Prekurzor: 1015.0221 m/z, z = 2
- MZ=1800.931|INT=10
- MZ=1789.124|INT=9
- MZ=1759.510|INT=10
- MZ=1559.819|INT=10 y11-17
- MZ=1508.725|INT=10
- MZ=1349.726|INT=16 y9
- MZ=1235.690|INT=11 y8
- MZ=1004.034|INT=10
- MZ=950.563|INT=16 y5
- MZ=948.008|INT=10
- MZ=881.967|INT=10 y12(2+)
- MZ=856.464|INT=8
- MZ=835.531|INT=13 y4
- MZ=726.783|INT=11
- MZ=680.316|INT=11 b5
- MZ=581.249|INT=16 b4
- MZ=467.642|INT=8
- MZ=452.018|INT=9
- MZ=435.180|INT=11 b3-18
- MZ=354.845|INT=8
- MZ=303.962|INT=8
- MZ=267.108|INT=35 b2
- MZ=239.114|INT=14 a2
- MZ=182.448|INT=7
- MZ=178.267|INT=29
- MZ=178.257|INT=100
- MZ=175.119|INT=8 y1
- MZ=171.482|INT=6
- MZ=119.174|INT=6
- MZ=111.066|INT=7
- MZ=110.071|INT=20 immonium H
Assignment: HEWQVNGLDDIK(tmtpro)DR
Posterior probability: 99%
Modified residues: a TMTpro tag on K12; Elemental formula: C82[13C]7H138N24[15N]2O28; Mass error: -2.6 ppm; Matched intensity: 42%; Cleavages seen: 7 of 13; Protein match: Cofilin-2 (Cfl2, P45591); Residues: 133-146; Observed mass: 2028.030 Da

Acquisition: Sample from Mus musculus. Recorded for this sample: material: heart. The protease used was trypsin. Tandem mass spectra were obtained on Orbitrap Fusion Lumos by means of HCD fragmentation.